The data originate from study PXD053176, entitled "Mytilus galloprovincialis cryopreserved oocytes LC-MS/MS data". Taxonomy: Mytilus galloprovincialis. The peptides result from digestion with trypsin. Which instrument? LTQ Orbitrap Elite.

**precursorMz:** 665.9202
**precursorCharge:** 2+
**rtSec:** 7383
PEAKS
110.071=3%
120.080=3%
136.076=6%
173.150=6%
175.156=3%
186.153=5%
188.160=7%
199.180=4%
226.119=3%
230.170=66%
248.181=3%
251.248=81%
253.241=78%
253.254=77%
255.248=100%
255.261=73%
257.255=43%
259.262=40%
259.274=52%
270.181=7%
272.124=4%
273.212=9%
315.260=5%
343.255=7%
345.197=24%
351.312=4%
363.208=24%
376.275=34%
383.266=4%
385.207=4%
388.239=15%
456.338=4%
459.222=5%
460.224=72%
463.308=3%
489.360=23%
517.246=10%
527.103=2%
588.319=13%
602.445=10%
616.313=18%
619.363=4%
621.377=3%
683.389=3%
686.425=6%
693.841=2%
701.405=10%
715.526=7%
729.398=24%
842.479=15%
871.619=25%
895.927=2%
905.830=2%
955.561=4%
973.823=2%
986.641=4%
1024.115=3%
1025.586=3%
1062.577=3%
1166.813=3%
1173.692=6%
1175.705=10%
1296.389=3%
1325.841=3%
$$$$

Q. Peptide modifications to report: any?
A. Yes, it carries a TMT 6/10/11-plex tag on the N-terminus, deamidation on N2 and a TMT 6/10/11-plex tag on K8.

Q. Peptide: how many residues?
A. The peptide has 8 residues.

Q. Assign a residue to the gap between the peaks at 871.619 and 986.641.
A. The distance between the peaks is 115.022, which fits the residue mass of asparagine (N) with deamidation, 115.027.

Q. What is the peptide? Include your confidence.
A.
#1 [+229.1629]-DN[+0.9840]GVLIIK[+229.1629] [near certain, 99%]

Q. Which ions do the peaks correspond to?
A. b2 at 460.22 | intact tag at 230.17 | y1 at 376.28 | y6 at 871.62 | b5 at 729.40 | b1 at 345.20 | y2 at 489.36 | b4 at 616.31 | b6 at 842.48 | a4 at 588.32 | b3 at 517.25 | y3 at 602.45 | a5 at 701.41 | y4 at 715.53 | internal GVL at 270.18 | b7 at 955.56 | internal N[+0.9840]GVL at 385.21 | y7 at 986.64 | internal GVLI at 383.27 | internal N[+0.9840]GV at 272.12

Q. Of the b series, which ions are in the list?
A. b1, b2, b3, b4, b5, b6 and b7.